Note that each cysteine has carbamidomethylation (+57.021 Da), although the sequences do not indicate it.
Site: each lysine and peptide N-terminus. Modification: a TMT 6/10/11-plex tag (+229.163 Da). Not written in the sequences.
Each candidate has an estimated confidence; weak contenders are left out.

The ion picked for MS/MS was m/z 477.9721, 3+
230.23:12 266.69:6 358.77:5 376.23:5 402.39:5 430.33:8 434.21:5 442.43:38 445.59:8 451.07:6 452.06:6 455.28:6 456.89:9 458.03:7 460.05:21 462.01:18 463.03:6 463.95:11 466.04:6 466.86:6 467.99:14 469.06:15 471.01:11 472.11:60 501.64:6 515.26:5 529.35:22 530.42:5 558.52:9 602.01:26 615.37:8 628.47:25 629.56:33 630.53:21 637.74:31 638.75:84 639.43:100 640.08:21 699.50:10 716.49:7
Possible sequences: {"SIVVASNKR": 0.99}
Calculated mass: 1430.8975 Da
Precursor mass error: -2.1 ppm
Explained intensity: 28%
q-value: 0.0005
Observed mass: 1430.894 Da
Termini: one end was not made by the enzyme
Fragment matches:
266.69 y2²⁺
402.39 a2
430.33 b2
451.07 b7²⁺
472.11 parent-H2O³⁺
529.35 b3
530.42 b3+i
558.52 y8²⁺
628.47 b4
629.56 b8²⁺
699.50 b5
716.49 y4-NH3

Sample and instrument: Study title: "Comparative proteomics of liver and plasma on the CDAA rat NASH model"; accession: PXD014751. Sampled organism(s): Rattus norvegicus. The sample: strain: Han Wistar (RjHan:WI); time: 12 weeks on diet; diet: CDAA and CSAA animals mixed in one TMT plex. Protease used: trypsin. Fragment spectra were generated by CID and measured on Orbitrap Fusion Lumos. Fragment tolerance: 0.5 m/z.